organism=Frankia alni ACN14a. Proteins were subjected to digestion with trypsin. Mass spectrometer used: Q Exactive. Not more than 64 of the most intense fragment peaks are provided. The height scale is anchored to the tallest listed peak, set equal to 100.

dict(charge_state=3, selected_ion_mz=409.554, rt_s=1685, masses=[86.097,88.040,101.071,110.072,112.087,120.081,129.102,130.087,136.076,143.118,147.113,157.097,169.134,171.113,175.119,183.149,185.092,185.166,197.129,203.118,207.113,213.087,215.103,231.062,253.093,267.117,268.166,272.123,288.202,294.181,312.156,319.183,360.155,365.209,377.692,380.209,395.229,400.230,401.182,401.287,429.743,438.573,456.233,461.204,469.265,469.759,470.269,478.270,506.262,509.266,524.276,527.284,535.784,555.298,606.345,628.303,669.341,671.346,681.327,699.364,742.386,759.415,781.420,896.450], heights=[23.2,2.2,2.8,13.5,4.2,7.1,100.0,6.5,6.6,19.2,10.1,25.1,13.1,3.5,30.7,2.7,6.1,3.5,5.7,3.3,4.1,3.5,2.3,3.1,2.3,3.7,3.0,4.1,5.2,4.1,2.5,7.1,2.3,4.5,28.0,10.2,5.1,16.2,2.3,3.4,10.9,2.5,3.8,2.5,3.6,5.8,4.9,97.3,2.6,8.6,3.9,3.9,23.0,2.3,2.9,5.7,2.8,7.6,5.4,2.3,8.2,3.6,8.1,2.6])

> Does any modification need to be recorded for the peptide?
No.

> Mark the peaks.
a2: 129.102
y8++: 478.270
y1: 175.119
b2: 157.097
immonium L/I: 86.097
y9++: 535.784
internal VA-CO: 143.118
internal PV-CO: 169.134
y7++: 429.743
y6++: 380.209
y6-NH3: 742.386
y5-NH3: 671.346
y8+++: 319.183
internal DP-CO: 185.092
y8-NH3++: 469.759
internal PV: 197.129
internal ALER: 470.269
immonium R-NH3: 112.087
b3: 272.123
y6: 759.415
internal VA: 171.113
internal DP: 213.087
internal PVA: 268.166
internal VDP: 312.156
internal VD: 215.103
immonium D: 88.040

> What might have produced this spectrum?
GVDPVALERDR
Posterior probability: 0.99